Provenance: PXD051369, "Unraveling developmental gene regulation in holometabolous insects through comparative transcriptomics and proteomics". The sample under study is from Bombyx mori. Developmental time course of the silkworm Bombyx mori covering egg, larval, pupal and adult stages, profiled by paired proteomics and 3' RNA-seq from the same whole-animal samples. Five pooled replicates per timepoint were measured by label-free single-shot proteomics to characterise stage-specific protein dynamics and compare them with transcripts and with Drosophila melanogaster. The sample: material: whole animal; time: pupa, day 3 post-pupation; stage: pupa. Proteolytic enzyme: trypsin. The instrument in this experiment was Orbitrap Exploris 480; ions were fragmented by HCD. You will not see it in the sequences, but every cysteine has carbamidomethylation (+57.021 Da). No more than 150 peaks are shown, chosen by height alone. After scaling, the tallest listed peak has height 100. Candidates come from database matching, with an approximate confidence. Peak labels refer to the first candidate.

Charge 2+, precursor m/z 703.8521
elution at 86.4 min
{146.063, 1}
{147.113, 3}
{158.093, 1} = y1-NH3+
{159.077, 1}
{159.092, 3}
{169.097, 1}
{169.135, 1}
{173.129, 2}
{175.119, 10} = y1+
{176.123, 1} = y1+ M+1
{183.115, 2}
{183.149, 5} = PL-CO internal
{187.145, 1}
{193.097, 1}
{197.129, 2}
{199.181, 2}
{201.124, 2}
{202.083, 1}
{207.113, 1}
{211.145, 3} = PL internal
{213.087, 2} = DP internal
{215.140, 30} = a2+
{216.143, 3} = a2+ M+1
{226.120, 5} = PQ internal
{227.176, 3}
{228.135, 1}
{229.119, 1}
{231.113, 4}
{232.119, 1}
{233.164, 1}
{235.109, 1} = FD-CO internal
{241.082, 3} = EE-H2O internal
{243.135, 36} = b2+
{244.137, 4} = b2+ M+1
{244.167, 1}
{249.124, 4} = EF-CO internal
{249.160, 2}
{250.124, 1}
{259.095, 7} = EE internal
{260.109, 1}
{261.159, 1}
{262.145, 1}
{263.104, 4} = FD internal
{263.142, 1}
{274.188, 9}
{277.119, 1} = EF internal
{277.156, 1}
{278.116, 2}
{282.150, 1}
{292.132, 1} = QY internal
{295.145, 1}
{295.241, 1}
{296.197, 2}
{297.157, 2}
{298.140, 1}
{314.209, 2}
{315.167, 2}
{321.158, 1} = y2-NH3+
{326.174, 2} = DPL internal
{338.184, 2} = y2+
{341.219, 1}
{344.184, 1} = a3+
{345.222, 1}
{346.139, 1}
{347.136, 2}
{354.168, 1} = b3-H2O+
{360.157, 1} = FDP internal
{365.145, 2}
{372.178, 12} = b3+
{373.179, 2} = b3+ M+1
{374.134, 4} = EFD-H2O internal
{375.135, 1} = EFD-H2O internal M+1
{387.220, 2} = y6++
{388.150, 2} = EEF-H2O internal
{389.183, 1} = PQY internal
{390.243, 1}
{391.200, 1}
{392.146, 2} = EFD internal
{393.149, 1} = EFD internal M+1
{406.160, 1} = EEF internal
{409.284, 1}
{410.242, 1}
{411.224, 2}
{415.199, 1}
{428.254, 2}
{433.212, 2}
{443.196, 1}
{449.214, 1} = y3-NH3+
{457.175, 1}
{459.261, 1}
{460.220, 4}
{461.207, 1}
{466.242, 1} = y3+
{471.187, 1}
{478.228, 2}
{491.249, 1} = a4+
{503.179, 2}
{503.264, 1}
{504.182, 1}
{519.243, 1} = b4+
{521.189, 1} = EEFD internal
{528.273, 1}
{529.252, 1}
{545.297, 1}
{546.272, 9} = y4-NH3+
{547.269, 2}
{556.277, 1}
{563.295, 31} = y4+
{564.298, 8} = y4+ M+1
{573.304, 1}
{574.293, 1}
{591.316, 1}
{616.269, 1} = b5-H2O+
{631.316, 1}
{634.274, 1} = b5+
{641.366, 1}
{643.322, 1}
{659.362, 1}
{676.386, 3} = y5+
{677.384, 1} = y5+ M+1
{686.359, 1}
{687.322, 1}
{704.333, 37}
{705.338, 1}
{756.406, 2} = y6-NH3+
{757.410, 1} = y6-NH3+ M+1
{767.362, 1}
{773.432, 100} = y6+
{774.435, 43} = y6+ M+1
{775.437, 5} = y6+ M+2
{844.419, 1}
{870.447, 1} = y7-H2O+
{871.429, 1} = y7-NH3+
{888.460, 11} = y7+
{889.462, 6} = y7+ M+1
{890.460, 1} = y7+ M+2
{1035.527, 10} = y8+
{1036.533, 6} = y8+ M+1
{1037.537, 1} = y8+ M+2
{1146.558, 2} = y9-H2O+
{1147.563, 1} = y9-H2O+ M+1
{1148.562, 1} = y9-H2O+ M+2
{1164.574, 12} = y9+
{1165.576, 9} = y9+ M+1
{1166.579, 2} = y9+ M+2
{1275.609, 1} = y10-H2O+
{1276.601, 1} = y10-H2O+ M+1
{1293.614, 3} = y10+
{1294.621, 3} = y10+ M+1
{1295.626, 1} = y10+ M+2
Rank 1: IEEFDPLPQYR
Posterior probability: 50%
Competing matches: LEEFDPLPQYR (50%)